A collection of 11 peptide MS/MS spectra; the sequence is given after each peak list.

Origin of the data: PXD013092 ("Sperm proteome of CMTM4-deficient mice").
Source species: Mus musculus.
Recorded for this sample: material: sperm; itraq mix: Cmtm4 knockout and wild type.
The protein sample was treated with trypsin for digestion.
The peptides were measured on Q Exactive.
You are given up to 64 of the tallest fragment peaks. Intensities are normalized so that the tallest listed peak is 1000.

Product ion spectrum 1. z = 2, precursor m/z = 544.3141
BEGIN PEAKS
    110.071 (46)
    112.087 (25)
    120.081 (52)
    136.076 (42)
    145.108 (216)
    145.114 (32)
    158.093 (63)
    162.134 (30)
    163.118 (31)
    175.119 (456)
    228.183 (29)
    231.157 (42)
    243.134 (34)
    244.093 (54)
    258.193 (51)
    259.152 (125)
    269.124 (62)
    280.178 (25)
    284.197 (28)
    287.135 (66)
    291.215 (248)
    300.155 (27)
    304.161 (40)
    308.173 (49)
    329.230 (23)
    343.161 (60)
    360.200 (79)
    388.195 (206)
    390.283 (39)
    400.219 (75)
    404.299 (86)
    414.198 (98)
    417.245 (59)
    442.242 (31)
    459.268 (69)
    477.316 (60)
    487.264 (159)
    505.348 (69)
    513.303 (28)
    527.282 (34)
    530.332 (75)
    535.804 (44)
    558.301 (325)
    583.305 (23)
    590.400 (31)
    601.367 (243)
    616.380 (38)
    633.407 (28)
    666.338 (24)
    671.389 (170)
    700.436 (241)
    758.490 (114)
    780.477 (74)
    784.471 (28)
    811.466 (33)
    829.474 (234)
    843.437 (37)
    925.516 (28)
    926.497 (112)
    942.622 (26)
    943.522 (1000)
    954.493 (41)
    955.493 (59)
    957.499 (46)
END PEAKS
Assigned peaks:
175.119	y1+ +R
304.161	y2+ +E
417.245	y3+ +L
530.332	y4+ +L
601.367	y5+ +A
700.436	y6+ +V
829.474	y7+ +E
259.152	b1+ +[iTRAQ4plex]-N
388.195	b2+ +E
487.264	b3+ +V
558.301	b4+ +A
671.389	b5+ +L
784.471	b6+ +L
158.093	y1-NH3+
287.135	y2-NH3+
400.219	y3-NH3+
513.303	y4-NH3+
811.466	y7-H2O+
231.157	a1+
360.200	a2+
459.268	a3+
535.804	parent-NH3++
243.134	internal LE
284.197	internal VAL
300.155	internal EVA
112.087	immonium R-NH3
145.108	tag ion
Candidate: [iTRAQ4plex]-NEVALLER (confidence 0.99)

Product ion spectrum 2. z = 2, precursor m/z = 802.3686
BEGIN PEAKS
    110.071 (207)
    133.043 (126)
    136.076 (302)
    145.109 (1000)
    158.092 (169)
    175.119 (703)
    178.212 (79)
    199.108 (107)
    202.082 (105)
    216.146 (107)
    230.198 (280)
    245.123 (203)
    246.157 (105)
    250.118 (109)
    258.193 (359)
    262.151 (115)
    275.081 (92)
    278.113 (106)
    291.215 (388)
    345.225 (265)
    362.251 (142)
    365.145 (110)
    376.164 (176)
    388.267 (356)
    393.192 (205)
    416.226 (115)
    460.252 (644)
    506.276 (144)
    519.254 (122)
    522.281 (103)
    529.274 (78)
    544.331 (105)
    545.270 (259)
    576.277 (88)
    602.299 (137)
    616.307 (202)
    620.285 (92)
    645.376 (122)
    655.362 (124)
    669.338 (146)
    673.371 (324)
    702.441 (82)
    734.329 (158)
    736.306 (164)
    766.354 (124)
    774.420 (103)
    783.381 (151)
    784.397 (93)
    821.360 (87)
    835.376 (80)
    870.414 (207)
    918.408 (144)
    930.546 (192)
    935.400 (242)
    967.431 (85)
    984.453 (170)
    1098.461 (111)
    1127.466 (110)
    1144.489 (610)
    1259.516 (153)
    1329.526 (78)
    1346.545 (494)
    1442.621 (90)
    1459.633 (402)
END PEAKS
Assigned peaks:
175.119	y1+ +R
262.151	y2+ +S
393.192	y3+ +M
506.276	y4+ +I
669.338	y5+ +Y
783.381	y6+ +N
870.414	y7+ +S
984.453	y8+ +N
1144.489	y9+ +C[Carbamidomethyl]
1259.516	y10+ +D
1346.545	y11+ +S
258.193	b1+ +[iTRAQ4plex]-L
345.225	b2+ +S
460.252	b3+ +D
620.285	b4+ +C[Carbamidomethyl]
734.329	b5+ +N
821.360	b6+ +S
935.400	b7+ +N
1098.461	b8+ +Y
158.092	y1-NH3+
245.123	y2-NH3+
376.164	y3-NH3+
766.354	y6-NH3+
967.431	y8-NH3+
1127.466	y9-NH3+
1329.526	y11-NH3+
230.198	a1+
202.082	internal NS
250.118	internal NY-CO
275.081	internal C[Carbamidomethyl]N
278.113	internal NY
365.145	internal SNY
133.043	immonium C(cam)
136.076	immonium Y
145.109	tag ion
Candidate: [iTRAQ4plex]-LSDC[Carbamidomethyl]NSNYIMSR (confidence 0.99)

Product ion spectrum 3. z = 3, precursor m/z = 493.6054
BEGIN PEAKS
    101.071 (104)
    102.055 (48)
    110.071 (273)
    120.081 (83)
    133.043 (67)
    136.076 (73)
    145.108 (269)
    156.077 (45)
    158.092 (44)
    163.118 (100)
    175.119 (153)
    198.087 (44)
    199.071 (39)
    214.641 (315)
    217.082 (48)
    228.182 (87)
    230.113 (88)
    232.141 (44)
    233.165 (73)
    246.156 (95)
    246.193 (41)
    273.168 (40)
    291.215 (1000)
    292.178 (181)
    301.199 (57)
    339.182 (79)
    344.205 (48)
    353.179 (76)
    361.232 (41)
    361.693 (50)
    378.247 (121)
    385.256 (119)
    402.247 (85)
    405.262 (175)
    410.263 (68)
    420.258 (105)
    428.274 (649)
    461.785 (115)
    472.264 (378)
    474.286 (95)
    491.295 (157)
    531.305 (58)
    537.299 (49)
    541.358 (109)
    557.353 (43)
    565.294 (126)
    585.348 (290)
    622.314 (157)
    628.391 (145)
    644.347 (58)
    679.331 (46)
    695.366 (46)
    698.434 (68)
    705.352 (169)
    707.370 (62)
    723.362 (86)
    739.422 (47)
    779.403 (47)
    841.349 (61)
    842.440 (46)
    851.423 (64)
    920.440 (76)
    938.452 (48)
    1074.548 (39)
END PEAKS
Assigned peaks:
291.215	y1+ +K[iTRAQ4plex]
428.274	y2+ +H
214.641	y2++
541.358	y3+ +I
628.391	y4+ +S
1074.548	y8+
292.178	b1+ +[iTRAQ4plex]-F
405.262	b2+ +I
565.294	b3+ +C[Carbamidomethyl]
622.314	b4+ +G
723.362	b5+ +T
851.423	b6+ +Q
938.452	b7+ +S
410.263	y2-H2O+
739.422	y5-NH3+
705.352	b5-H2O+
920.440	b7-H2O+
537.299	a3+
695.366	a5+
230.113	internal TQ
101.071	immonium Q
110.071	immonium H
120.081	immonium F
133.043	immonium C(cam)
145.108	tag ion
Candidate: [iTRAQ4plex]-FIC[Carbamidomethyl]GTQSIHK[iTRAQ4plex] (confidence 0.99)

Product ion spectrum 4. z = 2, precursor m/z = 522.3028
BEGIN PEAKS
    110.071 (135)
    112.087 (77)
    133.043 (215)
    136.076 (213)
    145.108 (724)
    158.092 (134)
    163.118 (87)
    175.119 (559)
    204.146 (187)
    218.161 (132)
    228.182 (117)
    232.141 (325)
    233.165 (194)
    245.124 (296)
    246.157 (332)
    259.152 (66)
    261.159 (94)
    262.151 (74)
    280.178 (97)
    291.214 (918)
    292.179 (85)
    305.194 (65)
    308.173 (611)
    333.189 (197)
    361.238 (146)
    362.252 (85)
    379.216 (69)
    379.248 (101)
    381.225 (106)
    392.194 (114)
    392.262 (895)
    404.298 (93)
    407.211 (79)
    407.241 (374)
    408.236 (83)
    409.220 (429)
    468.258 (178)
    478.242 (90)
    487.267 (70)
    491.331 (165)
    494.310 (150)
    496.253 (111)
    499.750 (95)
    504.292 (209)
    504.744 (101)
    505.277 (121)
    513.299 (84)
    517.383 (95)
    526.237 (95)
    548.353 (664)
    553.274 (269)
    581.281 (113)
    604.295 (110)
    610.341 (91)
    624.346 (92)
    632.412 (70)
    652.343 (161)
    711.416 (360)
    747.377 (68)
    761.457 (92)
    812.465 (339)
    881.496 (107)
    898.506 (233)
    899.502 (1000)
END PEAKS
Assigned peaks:
291.214	y1+ +K[iTRAQ4plex]
392.262	y2+ +T
491.331	y3+ +V
548.353	y4+ +G
711.416	y5+ +Y
812.465	y6+ +T
232.141	b1+ +[iTRAQ4plex]-S
333.189	b2+ +T
496.253	b3+ +Y
553.274	b4+ +G
652.343	b5+ +V
478.242	b3-H2O+
204.146	a1+
305.194	a2+
468.258	a3+
624.346	a5+
513.299	parent-H2O++
136.076	immonium Y
145.108	tag ion
Candidate: [iTRAQ4plex]-STYGVTK[iTRAQ4plex] (confidence 0.99)

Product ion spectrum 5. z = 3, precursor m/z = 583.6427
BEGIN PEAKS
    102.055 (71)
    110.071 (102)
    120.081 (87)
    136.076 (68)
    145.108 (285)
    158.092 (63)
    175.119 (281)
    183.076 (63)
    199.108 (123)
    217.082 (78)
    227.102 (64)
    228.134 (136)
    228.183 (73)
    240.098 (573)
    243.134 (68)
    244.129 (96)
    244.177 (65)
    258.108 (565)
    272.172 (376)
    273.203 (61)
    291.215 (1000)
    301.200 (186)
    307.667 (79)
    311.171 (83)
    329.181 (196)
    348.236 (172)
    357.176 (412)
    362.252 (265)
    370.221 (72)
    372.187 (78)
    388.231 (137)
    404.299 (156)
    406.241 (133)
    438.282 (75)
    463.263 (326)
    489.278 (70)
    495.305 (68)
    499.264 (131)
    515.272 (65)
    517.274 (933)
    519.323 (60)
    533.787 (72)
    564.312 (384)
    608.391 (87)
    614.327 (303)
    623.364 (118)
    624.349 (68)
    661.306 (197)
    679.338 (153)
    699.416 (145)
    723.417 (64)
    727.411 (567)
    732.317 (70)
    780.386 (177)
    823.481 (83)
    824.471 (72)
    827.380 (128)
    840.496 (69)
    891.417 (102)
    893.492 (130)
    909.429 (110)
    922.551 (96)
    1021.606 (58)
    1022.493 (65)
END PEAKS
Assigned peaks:
291.215	y1+ +K[iTRAQ4plex]
406.241	y2+ +D
463.263	y3+ +G
564.312	y4+ +T
679.338	y5+ +D
780.386	y6+ +T
909.429	y7+ +E
301.200	b2+ +[iTRAQ4plex]-GV
388.231	b3+ +S
517.274	b4+ +E
614.327	b5+ +P
727.411	b6+ +L
840.496	b7+ +L
891.417	y7-H2O+
370.221	b3-H2O+
499.264	b4-H2O+
273.203	a2+
489.278	a4+
699.416	a6+
199.108	internal EP-CO
217.082	internal SE
227.102	internal EP
243.134	internal LE
102.055	immonium E
145.108	tag ion
Candidate: [iTRAQ4plex]-GVSEPLLETDTGDK[iTRAQ4plex] (confidence 0.99)

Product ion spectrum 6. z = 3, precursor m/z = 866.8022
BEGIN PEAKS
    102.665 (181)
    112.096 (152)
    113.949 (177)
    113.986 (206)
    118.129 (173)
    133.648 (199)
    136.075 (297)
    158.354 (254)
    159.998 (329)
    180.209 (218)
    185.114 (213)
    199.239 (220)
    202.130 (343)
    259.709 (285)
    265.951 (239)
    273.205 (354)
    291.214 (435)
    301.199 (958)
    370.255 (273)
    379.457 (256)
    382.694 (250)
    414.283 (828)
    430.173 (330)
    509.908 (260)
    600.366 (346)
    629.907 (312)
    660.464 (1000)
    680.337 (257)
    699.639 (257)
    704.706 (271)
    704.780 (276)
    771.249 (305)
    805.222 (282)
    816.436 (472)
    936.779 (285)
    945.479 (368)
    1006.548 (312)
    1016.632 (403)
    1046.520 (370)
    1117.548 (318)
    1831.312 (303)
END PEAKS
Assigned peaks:
291.214	y1+ +K[iTRAQ4plex]
660.464	y3+ +PK[iTRAQ4plex]
1016.632	y6+ +LEN
202.130	b1+ +[iTRAQ4plex]-G
301.199	b2+ +V
414.283	b3+ +I
600.366	b4+ +W
816.436	b6+ +SE
945.479	b7+ +E
1046.520	b8+ +T
273.205	a2+
370.255	internal PK[iTRAQ4plex]
136.075	immonium Y
Candidate: [iTRAQ4plex]-GVIWSEETLMEYLENPK[iTRAQ4plex]K[iTRAQ4plex] (confidence 0.99)

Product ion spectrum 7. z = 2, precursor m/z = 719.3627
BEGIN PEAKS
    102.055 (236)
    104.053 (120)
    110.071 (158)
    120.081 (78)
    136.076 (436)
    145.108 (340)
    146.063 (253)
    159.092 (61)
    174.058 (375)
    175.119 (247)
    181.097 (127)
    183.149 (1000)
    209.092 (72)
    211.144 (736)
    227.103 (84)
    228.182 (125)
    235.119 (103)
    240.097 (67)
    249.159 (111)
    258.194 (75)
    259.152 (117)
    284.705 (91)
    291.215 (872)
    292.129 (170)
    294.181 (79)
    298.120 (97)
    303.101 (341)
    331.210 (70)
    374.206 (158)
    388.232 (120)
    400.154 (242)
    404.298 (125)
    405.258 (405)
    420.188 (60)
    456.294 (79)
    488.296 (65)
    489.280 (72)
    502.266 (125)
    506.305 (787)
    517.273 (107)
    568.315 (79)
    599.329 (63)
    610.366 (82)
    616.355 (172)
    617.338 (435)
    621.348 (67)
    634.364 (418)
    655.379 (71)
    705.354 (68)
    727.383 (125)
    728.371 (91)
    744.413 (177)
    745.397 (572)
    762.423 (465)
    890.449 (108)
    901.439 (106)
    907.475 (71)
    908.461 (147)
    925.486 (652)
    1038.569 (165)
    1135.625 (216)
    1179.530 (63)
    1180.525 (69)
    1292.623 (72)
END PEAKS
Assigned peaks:
291.215	y1+ +K[iTRAQ4plex]
405.258	y2+ +N
506.305	y3+ +T
634.364	y4+ +Q
762.423	y5+ +Q
925.486	y6+ +Y
1038.569	y7+ +L
1135.625	y8+ +P
568.315	y8++
174.058	b1+ +[Acetyl]-M
303.101	b2+ +E
400.154	b3+ +P
388.232	y2-NH3+
488.296	y3-H2O+
489.280	y3-NH3+
616.355	y4-H2O+
617.338	y4-NH3+
744.413	y5-H2O+
745.397	y5-NH3+
907.475	y6-H2O+
908.461	y6-NH3+
146.063	a1+
183.149	internal PL-CO
209.092	internal EP-H2O
211.144	internal PL
227.103	internal EP
292.129	internal YQ
374.206	internal PLY
420.188	internal YQQ
502.266	internal PLYQ
102.055	immonium E
104.053	immonium M
136.076	immonium Y
145.108	tag ion
Candidate: [Acetyl]-MEPLYQQTNK[iTRAQ4plex] (confidence 0.99)

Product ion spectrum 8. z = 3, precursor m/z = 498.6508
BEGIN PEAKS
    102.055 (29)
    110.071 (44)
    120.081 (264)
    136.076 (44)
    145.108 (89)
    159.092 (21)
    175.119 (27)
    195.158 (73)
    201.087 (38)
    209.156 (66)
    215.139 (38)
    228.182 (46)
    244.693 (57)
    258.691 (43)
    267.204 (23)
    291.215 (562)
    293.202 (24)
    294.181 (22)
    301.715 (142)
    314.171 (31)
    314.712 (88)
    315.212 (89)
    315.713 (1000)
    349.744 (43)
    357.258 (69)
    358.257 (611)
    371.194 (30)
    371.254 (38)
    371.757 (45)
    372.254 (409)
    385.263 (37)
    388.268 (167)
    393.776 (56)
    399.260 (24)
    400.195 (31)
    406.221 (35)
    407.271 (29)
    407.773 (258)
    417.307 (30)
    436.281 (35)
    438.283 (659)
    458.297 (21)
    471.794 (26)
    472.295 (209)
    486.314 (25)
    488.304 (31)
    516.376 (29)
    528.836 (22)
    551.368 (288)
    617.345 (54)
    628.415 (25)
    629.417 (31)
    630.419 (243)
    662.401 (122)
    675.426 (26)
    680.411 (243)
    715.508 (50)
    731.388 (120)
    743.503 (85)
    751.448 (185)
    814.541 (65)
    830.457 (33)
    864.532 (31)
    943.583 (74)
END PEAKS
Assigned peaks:
291.215	y1+ +K[iTRAQ4plex]
438.283	y2+ +F
551.368	y3+ +L
680.411	y4+ +E
751.448	y5+ +A
864.532	y6+ +L
417.307	b1+ +[iTRAQ4plex]-K[iTRAQ4plex]
209.156	b1++
516.376	b2+ +V
258.691	b2++
630.419	b3+ +N
315.713	b3++
743.503	b4+ +L
372.254	b4++
814.541	b5+ +A
407.773	b5++
943.583	b6+ +E
472.295	b6++
528.836	b7++ +L
662.401	y4-H2O+
399.260	b5-NH3++
715.508	a4+
201.087	internal AE
314.171	internal LAE
102.055	immonium E
120.081	immonium F
145.108	tag ion
Candidate: [iTRAQ4plex]-K[iTRAQ4plex]VNLAELFK[iTRAQ4plex] (confidence 0.99)

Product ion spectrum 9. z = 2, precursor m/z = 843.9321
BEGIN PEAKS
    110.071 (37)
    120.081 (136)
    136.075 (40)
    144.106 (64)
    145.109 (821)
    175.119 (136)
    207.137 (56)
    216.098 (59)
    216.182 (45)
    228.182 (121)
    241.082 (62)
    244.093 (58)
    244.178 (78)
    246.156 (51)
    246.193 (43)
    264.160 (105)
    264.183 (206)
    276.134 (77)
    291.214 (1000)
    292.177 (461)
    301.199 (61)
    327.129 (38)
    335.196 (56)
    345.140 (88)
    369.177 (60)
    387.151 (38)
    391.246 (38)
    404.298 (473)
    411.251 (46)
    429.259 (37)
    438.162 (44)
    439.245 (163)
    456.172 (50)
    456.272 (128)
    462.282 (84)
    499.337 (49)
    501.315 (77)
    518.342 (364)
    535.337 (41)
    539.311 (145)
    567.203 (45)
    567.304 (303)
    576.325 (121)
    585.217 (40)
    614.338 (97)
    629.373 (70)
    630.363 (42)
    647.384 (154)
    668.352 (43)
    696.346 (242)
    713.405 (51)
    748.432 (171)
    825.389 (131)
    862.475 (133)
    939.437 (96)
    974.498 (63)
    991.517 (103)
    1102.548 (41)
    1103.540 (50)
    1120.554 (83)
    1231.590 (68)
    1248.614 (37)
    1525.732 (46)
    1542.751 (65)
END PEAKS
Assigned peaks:
291.214	y1+ +K[iTRAQ4plex]
404.298	y2+ +L
518.342	y3+ +N
647.384	y4+ +E
748.432	y5+ +T
862.475	y6+ +N
991.517	y7+ +E
1120.554	y8+ +E
1248.614	y9+ +Q
292.177	b1+ +[iTRAQ4plex]-F
439.245	b2+ +F
567.304	b3+ +Q
696.346	b4+ +E
825.389	b5+ +E
939.437	b6+ +N
501.315	y3-NH3+
629.373	y4-H2O+
630.363	y4-NH3+
974.498	y7-NH3+
1102.548	y8-H2O+
1103.540	y8-NH3+
1231.590	y9-NH3+
264.183	a1+
411.251	a2+
539.311	a3+
668.352	a4+
216.098	internal NT
244.093	internal EN
276.134	internal FQ
327.129	internal ENT-H2O
345.140	internal ENT
387.151	internal QEE
120.081	immonium F
145.109	tag ion
Candidate: [iTRAQ4plex]-FFQEENTENLK[iTRAQ4plex] (confidence 0.99)

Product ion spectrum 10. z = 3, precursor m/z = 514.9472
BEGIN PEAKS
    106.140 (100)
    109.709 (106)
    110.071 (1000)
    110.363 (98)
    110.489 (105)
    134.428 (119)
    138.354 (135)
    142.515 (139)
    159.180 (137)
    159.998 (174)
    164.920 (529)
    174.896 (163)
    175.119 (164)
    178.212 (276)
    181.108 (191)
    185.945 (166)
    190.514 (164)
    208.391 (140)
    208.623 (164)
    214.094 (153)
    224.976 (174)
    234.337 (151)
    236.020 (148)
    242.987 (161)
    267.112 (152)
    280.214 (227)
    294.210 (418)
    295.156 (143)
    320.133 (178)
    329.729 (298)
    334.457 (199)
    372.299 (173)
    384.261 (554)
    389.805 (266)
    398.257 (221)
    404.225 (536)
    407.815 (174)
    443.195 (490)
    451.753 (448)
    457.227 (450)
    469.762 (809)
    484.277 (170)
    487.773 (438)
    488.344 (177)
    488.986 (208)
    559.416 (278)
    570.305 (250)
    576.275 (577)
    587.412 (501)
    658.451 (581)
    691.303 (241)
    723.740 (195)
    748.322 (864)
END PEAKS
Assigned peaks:
175.119	y1+ +R
404.225	y3+ +TQ
576.275	y5+ +GD
691.303	y6+ +D
748.322	y7+ +G
443.195	y8++ +H
488.344	b2+ +[iTRAQ4plex]-K[iTRAQ4plex]A
587.412	b3+ +V
294.210	b3++
658.451	b4+ +A
329.729	b4++
398.257	b5++ +H
484.277	b7++ +GD
570.305	b9++ +GD
559.416	a3+
110.071	immonium H
Candidate: [iTRAQ4plex]-K[iTRAQ4plex]AVAHGDGDTQR (confidence 0.99)

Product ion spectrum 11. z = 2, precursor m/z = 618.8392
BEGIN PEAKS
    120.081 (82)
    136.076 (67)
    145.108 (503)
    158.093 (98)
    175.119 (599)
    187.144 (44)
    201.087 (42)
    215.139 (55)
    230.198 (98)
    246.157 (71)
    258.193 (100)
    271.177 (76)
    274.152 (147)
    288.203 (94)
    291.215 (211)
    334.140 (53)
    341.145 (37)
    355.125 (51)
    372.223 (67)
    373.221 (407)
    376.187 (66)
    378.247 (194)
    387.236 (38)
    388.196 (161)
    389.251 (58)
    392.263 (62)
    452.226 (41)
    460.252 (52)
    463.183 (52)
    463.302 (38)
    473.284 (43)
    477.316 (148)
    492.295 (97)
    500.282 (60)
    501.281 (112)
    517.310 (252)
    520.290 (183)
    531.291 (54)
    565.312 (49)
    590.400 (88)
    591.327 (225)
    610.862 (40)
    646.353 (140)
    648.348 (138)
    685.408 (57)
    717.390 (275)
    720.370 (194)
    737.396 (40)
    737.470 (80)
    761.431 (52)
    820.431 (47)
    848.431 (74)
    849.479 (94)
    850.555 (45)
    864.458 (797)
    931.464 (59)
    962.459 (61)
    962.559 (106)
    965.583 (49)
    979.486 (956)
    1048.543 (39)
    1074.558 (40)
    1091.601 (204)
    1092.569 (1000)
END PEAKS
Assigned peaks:
175.119	y1+ +R
288.203	y2+ +L
389.251	y3+ +T
517.310	y4+ +Q
646.353	y5+ +E
717.390	y6+ +A
864.458	y7+ +F
979.486	y8+ +D
258.193	b1+ +[iTRAQ4plex]-I
373.221	b2+ +D
520.290	b3+ +F
591.327	b4+ +A
720.370	b5+ +E
848.431	b6+ +Q
158.093	y1-NH3+
271.177	y2-NH3+
372.223	y3-NH3+
500.282	y4-NH3+
962.459	y8-NH3+
931.464	b7-H2O+
230.198	a1+
492.295	a3+
820.431	a6+
187.144	internal TL-CO
201.087	internal AE
215.139	internal TL
334.140	internal DFA
463.183	internal DFAE
120.081	immonium F
145.108	tag ion
Candidate: [iTRAQ4plex]-IDFAEQTLR (confidence 0.99)